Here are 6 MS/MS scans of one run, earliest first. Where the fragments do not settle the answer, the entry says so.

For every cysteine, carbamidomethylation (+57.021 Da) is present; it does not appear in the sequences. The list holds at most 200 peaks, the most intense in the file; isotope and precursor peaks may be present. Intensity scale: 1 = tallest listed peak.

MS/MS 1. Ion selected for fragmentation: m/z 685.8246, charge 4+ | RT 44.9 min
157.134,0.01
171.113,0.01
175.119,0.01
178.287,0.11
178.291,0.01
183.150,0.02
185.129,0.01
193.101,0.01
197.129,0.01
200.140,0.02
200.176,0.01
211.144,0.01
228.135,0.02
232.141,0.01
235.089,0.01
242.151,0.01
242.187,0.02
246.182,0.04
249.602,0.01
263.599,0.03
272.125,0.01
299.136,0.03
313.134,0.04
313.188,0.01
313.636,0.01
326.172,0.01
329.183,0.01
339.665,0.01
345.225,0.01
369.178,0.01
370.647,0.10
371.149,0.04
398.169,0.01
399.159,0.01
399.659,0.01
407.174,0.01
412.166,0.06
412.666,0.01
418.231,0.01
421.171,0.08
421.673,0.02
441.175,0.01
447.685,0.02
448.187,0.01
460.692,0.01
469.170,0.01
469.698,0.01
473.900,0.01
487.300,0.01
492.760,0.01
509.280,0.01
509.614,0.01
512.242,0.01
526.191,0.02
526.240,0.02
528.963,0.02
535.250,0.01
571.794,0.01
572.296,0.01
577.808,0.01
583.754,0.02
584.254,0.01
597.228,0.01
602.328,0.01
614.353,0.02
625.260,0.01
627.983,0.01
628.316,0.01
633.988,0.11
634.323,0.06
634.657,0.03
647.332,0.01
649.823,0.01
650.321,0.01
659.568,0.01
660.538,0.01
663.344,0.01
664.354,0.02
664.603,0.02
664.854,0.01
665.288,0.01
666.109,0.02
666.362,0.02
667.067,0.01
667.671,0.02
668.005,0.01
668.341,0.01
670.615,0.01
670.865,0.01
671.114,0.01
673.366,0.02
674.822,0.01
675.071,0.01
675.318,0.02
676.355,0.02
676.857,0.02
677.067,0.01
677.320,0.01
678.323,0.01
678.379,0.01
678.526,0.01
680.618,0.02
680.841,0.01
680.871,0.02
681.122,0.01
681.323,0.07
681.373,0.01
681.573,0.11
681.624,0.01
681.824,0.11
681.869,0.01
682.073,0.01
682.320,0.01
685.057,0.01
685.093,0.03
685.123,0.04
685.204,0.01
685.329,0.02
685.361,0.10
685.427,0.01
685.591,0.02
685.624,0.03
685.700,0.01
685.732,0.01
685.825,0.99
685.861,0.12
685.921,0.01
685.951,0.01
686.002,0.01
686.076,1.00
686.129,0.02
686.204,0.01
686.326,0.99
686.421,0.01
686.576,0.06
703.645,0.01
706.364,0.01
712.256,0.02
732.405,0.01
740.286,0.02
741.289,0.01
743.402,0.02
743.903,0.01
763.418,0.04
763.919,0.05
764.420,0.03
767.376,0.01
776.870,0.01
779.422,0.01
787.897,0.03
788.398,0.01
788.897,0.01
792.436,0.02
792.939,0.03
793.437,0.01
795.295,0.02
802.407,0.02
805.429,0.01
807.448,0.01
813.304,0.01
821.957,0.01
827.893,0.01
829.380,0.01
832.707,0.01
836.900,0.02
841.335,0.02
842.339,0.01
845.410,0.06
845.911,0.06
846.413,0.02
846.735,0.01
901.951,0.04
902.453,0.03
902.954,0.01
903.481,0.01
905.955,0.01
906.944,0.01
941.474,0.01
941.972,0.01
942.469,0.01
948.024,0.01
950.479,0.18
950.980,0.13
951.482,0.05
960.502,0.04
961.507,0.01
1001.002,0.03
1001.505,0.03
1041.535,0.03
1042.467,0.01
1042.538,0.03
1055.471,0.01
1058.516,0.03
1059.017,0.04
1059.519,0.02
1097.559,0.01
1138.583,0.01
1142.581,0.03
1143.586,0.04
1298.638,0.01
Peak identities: none
Assignment: unknown

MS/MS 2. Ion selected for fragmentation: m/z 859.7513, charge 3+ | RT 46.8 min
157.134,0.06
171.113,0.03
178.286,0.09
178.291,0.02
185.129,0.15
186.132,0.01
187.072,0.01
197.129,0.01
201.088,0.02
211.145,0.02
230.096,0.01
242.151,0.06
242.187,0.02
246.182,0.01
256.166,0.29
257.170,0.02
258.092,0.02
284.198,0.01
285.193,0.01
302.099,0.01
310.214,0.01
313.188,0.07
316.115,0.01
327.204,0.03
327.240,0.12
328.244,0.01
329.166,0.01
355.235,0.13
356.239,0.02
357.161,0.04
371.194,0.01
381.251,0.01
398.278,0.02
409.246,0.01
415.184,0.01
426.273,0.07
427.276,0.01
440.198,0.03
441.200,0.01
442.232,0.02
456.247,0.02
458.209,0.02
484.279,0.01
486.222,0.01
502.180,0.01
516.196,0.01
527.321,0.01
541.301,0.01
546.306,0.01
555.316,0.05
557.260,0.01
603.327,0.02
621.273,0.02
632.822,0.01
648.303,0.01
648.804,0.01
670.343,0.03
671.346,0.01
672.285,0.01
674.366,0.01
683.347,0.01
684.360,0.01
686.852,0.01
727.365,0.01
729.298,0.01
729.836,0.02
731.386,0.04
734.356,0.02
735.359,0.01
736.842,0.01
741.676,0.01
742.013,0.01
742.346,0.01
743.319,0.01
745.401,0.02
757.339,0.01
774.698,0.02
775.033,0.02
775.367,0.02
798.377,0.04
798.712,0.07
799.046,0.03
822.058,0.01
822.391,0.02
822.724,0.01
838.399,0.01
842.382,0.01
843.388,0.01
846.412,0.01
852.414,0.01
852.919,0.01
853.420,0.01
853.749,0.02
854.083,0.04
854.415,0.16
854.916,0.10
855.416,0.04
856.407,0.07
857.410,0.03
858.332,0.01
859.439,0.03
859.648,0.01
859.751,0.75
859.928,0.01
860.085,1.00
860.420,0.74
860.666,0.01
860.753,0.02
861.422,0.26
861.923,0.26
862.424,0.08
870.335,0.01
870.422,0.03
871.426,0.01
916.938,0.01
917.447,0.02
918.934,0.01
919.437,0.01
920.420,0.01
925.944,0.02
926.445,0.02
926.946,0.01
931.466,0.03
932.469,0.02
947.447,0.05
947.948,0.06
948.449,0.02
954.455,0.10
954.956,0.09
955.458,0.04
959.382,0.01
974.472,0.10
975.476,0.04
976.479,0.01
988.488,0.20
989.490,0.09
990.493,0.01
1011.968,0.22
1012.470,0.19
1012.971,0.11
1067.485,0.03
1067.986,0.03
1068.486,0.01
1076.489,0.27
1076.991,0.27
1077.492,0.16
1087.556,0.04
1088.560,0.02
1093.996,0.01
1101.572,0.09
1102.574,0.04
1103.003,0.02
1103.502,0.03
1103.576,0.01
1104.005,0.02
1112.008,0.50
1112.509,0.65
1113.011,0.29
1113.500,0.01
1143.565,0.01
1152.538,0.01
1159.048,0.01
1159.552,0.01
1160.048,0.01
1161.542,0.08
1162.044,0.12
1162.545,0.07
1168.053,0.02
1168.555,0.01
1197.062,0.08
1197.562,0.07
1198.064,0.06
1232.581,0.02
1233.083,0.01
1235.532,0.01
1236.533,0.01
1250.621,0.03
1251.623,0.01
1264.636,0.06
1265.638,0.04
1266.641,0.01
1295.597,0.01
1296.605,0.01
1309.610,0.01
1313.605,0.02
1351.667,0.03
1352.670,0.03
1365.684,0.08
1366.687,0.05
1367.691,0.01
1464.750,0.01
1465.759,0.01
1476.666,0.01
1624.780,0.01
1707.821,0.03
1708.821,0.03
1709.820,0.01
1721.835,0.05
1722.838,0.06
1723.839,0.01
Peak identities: none
Assignment: no reliable match

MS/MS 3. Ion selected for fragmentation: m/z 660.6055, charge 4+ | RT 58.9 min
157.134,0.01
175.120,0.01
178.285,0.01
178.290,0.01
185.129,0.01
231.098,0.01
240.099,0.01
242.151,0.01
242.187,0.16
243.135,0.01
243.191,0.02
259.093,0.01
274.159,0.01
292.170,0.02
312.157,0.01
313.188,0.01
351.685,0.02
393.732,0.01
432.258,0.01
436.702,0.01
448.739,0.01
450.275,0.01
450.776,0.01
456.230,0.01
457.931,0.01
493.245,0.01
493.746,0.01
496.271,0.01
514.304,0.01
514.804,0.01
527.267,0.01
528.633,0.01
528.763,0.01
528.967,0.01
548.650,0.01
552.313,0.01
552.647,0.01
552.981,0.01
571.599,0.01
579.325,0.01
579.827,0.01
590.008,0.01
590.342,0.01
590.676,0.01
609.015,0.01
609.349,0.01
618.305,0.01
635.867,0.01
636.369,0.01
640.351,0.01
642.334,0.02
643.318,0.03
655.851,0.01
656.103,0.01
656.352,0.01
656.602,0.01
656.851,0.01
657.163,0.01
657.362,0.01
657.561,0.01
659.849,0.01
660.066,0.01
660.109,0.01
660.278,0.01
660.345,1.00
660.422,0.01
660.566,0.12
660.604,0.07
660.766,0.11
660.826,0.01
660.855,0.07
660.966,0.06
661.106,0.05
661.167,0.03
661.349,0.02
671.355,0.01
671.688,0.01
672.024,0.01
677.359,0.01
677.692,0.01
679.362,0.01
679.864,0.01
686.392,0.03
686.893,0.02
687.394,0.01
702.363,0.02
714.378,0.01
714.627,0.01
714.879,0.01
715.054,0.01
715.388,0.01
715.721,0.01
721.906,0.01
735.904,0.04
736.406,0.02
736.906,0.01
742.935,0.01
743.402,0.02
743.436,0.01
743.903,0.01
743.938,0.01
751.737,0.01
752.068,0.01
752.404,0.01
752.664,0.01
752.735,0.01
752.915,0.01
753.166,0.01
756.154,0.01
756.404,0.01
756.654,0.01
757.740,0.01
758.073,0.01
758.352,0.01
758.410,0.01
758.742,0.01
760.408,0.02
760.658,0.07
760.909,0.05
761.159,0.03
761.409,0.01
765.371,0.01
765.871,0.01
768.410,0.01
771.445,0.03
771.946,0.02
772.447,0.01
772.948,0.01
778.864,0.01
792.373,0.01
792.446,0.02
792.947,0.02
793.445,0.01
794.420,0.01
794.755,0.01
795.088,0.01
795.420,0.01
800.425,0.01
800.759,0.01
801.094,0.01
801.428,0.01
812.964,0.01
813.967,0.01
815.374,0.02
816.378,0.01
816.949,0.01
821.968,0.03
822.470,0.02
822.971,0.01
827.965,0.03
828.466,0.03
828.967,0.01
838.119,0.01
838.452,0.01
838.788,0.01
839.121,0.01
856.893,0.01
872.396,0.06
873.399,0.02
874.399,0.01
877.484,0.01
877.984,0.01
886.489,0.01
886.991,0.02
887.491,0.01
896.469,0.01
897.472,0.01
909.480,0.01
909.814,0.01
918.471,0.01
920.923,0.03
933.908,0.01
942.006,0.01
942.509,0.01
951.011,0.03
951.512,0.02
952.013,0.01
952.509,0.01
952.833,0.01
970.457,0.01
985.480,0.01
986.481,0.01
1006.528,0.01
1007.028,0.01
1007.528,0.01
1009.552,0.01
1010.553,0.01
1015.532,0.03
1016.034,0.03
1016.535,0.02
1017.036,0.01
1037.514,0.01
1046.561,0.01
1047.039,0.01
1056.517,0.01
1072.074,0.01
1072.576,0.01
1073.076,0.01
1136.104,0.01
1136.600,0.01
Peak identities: precursor^4 at 660.60 | precursor^4 isotope at 660.86 | y10 at 872.40 | precursor^4 2nd isotope at 661.11 | b14^2 at 735.90 | b16^2 at 827.97 | b16^2 isotope at 828.47 | b14^2 isotope at 736.41 | b15^2 at 792.45 | y10 isotope at 873.40 | y9 at 815.37 | b15^2 isotope at 792.95 | precursor-NH3^4 at 656.35 | b16^3 at 552.31 | precursor-H2O^4 at 656.10 | b13^2 at 679.36 | b16^3 isotope at 552.65 | y11 at 985.48 | precursor-NH3^4 isotope at 656.60 | y11^2 at 493.25 | b18^3 at 609.02 | b13^2 isotope at 679.86 | b15^3 at 528.63 | b9 at 918.47 | y12 at 1056.52 | y10^2 at 436.70 | b14^2 2nd isotope at 736.91 | y9 isotope at 816.38 | b15^2 2nd isotope at 793.45 | b15^3 isotope at 528.97 | y8 at 758.35 | ALG internal at 242.15 | y12^2 at 528.76 | PDV internal at 312.16 | b18^3 isotope at 609.35 | b17^3 isotope at 590.34 | b16^3 2nd isotope at 552.98 | b16^2 2nd isotope at 828.97 | y11 isotope at 986.48 | b17^3 at 590.01 | b17^3 2nd isotope at 590.68 | y22^3 at 714.38 | b10 at 1046.56 | precursor-NH3^4 2nd isotope at 656.85 | y10 2nd isotope at 874.40 | D(-h2o)AA internal at 240.10 | y11^2 isotope at 493.75
Assignment: KGAELANSFKPDVIIALGGGSPMD(-h2o)AAK
Estimated probability: 15%
Other contenders: KGAELANSFKPDVIIALGGGS(-h2o)PMDAAK, 15%

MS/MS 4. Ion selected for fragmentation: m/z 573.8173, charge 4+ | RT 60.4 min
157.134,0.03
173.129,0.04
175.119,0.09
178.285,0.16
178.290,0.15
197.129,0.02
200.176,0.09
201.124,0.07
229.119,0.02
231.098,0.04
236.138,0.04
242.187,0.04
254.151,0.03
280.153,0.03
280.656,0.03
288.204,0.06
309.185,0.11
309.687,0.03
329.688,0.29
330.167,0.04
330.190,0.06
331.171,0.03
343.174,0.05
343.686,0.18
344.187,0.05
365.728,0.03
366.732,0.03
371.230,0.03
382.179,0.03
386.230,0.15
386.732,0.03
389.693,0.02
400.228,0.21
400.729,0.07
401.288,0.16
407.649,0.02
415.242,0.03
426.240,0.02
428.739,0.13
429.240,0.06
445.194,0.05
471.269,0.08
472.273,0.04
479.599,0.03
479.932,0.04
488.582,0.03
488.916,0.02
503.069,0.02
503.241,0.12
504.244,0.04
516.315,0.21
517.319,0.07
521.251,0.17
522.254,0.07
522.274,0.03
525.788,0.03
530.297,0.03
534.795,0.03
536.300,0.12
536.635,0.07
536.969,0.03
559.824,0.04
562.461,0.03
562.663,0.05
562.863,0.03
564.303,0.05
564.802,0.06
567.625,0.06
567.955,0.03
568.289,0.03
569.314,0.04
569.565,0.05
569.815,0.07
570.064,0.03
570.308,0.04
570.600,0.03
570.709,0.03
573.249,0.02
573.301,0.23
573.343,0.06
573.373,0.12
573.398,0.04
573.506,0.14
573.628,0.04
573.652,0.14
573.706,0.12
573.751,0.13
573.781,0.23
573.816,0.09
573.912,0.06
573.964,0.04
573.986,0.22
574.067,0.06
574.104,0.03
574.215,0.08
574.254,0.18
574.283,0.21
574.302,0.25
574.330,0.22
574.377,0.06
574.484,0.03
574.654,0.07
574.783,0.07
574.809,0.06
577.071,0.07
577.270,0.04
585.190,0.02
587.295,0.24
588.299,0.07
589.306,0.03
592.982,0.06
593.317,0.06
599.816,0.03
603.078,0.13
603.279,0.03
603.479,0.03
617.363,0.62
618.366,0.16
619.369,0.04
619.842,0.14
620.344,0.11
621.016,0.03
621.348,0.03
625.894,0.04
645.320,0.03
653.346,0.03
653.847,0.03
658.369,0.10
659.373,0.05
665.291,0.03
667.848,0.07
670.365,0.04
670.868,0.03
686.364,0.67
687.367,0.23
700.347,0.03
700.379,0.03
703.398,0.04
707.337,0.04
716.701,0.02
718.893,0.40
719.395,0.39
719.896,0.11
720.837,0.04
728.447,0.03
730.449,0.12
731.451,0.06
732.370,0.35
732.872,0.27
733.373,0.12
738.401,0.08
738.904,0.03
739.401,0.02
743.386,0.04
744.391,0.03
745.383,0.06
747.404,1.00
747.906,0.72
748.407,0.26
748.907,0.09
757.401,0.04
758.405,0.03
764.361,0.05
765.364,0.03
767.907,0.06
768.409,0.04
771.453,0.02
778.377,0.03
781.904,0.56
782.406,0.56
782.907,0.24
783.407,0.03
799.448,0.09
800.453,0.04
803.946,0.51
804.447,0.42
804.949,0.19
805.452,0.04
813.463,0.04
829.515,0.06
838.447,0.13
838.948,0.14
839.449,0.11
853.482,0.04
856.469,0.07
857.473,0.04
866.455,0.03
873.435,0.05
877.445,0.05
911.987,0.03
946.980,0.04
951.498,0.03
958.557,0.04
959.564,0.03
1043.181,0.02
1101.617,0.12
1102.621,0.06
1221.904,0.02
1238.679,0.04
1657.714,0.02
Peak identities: y13^2 at 747.40 | y13^2 isotope at 747.91 | b6 at 686.36 | y5 at 617.36 | b14^2 at 781.90 | b14^2 isotope at 782.41 | y14^2 at 803.95 | y14^2 isotope at 804.45 | y12^2 at 718.89 | y12^2 isotope at 719.40 | b13^2 at 732.37 | b13^2 isotope at 732.87 | y13^2 2nd isotope at 748.41 | b5 at 587.30 | b14^2 2nd isotope at 782.91 | b6 isotope at 687.37 | y4 at 516.32 | b7^2 at 400.23 | y14^2 2nd isotope at 804.95 | b6^2 at 343.69 | y5 isotope at 618.37 | y3 at 401.29 | y10^2 at 619.84 | b15^2 isotope at 838.95 | b8^2 at 428.74 | b15^2 at 838.45 | y14^3 at 536.30 | y6 at 730.45 | y9 at 1101.62 | b13^2 2nd isotope at 733.37 | b15^2 2nd isotope at 839.45 | y12^2 2nd isotope at 719.90 | y5^2 at 309.19 | y10^2 isotope at 620.34 | a6 at 658.37 | precursor^4 at 573.82 | b7 at 799.45 | y1 at 175.12 | y13^2 3rd isotope at 748.91 | y8-NH3^2 at 471.27 | y13-H2O^2 at 738.40 | b12^2 at 667.85 | b7^2 isotope at 400.73 | y14^3 isotope at 536.64 | precursor-NH3^4 isotope at 569.82 | y4 isotope at 517.32 | EV-CO internal at 201.12 | b5 isotope at 588.30 | b8 at 856.47 | b8^2 isotope at 429.24 | y2 at 288.20 | y6 isotope at 731.45 | y7 at 829.52 | y9 isotope at 1102.62 | b16^3 at 592.98 | b16^3 isotope at 593.32 | b6^2 isotope at 344.19 | b3 at 343.17 | a6 isotope at 659.37 | precursor-NH3^4 at 569.57 | y14^2 3rd isotope at 805.45 | y10 at 1238.68 | b8 isotope at 857.47 | y12^3 isotope at 479.93 | y15^2 at 853.48 | b7 isotope at 800.45 | y11^2 at 670.37 | y8 at 958.56 | PTHE(me)EV internal at 707.34 | y5 2nd isotope at 619.37 | ITD internal at 330.17 | y14^3 2nd isotope at 536.97 | y5^2 isotope at 309.69 | y8 isotope at 959.56 | y13-H2O^2 isotope at 738.90 | b14^2 3rd isotope at 783.41 | y12^3 at 479.60 | y6^2 at 365.73 | y11^2 isotope at 670.87 | b13^3 at 488.58 | b5 2nd isotope at 589.31 | precursor-NH3^4 2nd isotope at 570.06 | y13-H2O^2 2nd isotope at 739.40 | a7 at 771.45 | b13^3 isotope at 488.92 | EV internal at 229.12
Assignment: GERPFVLGPTHE(me)EVITDLIR
Estimated probability: 90%
Matched intensity: 64%; Backbone bonds with an ion: 16 of 19; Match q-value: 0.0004; From protein: Proline--tRNA ligase (proS, Q8X8W2)

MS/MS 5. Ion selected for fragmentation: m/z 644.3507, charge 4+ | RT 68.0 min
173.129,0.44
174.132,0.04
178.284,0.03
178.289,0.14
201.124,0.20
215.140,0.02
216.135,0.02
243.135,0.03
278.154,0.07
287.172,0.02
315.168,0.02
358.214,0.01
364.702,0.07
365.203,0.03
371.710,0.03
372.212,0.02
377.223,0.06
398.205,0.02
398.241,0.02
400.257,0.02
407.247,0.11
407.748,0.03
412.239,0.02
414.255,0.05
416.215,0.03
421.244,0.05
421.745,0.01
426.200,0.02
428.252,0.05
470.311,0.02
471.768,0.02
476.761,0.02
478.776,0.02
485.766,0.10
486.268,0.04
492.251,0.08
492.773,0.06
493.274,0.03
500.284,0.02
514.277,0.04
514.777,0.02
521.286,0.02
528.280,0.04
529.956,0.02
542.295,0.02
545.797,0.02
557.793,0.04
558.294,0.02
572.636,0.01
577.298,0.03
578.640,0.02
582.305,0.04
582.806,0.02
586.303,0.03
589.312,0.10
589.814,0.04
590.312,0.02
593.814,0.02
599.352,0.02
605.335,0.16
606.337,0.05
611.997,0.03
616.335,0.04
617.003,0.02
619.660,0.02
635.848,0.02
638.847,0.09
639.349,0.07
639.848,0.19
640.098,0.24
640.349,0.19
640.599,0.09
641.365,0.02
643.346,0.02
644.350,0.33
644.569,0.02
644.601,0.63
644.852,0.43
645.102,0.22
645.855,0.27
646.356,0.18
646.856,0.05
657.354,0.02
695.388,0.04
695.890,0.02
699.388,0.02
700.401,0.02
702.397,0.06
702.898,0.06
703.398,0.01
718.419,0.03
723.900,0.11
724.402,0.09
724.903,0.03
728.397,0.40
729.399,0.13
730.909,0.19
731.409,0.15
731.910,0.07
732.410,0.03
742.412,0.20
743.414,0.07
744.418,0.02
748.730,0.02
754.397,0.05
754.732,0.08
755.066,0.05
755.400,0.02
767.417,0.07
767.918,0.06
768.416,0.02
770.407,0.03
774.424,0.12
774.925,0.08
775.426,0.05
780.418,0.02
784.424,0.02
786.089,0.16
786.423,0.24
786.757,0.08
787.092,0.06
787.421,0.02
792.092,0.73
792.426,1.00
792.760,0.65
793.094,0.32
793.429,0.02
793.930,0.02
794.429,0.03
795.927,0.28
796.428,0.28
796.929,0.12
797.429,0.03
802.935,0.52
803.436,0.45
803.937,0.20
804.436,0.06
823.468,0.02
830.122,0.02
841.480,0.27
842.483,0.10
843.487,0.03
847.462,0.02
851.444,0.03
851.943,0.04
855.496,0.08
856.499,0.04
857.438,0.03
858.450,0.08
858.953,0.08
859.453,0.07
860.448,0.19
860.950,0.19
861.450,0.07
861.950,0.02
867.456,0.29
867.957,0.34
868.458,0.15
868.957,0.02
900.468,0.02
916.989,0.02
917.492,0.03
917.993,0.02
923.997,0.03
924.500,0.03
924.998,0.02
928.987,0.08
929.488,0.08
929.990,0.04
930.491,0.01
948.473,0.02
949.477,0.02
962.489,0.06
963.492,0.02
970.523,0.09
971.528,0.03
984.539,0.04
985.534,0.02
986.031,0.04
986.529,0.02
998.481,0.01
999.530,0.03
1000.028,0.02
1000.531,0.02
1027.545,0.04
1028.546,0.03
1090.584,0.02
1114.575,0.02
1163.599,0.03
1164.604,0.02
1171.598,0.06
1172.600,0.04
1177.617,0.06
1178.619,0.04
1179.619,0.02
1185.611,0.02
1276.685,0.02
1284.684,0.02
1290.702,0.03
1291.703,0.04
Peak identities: none
Assignment: unknown

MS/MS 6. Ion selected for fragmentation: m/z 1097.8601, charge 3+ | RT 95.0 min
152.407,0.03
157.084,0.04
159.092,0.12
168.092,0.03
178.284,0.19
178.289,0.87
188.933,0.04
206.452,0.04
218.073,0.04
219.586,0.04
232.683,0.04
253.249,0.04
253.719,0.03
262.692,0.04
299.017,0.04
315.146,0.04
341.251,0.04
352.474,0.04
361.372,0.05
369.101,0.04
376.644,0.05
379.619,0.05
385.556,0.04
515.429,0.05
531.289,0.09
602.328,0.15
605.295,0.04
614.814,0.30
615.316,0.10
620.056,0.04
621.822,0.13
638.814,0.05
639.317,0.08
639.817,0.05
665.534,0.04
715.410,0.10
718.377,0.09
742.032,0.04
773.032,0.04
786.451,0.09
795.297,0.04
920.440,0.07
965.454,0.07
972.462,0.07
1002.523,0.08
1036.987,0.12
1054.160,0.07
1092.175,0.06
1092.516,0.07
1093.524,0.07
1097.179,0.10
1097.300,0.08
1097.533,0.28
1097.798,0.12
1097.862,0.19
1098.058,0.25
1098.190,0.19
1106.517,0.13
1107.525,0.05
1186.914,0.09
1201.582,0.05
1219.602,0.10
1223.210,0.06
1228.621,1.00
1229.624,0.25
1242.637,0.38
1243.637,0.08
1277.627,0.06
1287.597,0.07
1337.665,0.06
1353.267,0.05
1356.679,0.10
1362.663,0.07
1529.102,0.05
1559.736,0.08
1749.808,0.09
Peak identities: y11 at 1228.62 | y11^2 at 614.81 | y11 isotope at 1229.62 | precursor^3 isotope at 1098.19 | precursor^3 at 1097.86 | y5 at 602.33 | b9 at 1106.52 | imm. W at 159.09 | y18^2 at 1036.99 | b10 at 1219.60 | y6 at 715.41 | y12 at 1356.68 | y11^2 isotope at 615.32 | y4 at 531.29 | b15 at 1749.81 | y7 at 786.45 | b6 at 718.38 | b13-H2O at 1559.74 | y9 at 1002.52 | precursor-NH3^3 isotope at 1092.52 | b8 at 920.44 | y17^2 at 965.45 | b11 at 1362.66 | y22^2 at 1287.60 | precursor-NH3^3 at 1092.18 | b10-H2O at 1201.58 | b9 isotope at 1107.53 | WQ internal at 315.15
Assignment: LVYDQVSDWLE(me)NTGDWQPESEAIAEQVR
Estimated probability: 40%

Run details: The sample is from Escherichia coli. Whole-cell cross-linking of E. coli, RpoB pull-down, digestion, peptide size-exclusion chromatography fractionation; LC-MS/MS on Orbitrap Fusion Lumos. The sample: fraction: peptide SEC fraction 7. Proteins were digested with trypsin. These are HCD spectra acquired on Orbitrap Fusion Lumos.